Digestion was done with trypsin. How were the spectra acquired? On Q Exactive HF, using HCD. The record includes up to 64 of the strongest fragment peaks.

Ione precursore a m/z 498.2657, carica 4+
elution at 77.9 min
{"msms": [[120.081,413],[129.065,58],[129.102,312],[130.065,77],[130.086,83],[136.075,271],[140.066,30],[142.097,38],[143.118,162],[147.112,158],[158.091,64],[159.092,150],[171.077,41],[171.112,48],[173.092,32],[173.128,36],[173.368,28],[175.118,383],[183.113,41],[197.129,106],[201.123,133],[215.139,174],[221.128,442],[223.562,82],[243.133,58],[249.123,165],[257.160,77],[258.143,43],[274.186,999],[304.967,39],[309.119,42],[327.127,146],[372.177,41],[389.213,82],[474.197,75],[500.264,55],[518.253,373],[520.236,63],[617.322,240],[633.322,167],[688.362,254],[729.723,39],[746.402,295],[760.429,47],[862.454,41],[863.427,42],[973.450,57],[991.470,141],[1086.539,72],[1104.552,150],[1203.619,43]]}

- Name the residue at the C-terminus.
  R (arginine).

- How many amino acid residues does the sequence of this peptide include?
  The peptide is 17 residues long.

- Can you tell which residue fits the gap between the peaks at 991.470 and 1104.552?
  The distance between the peaks is 113.082, which fits the residue mass of leucine or isoleucine (L/I), 113.084.

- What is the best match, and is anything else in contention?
  ESQFLKEELVVAVEDVR 99%

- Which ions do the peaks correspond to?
  120.081 immonium F, 143.118 internal VA-CO, 158.091 y1-NH3, 171.112 internal VA, 175.118 y1, 215.139 internal EL-CO, 243.133 internal EL, 257.160 y2-NH3, 258.143 internal KE, 274.186 y2, 327.127 b3-H2O, 372.177 internal EEL, 389.213 y3, 474.197 b4-H2O, 518.253 y4, 617.322 y5, 688.362 y6, 973.450 b8-H2O, 991.470 b8, 1086.539 b9-H2O, 1104.552 b9, 1203.619 b10

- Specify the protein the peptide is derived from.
  Catenin alpha-1 (Ctnna1, P26231), residues 82 to 98.

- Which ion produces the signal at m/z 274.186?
  m/z: 274.186 | Ion: y2 | Description: the last 2 residues (VR), charge 1+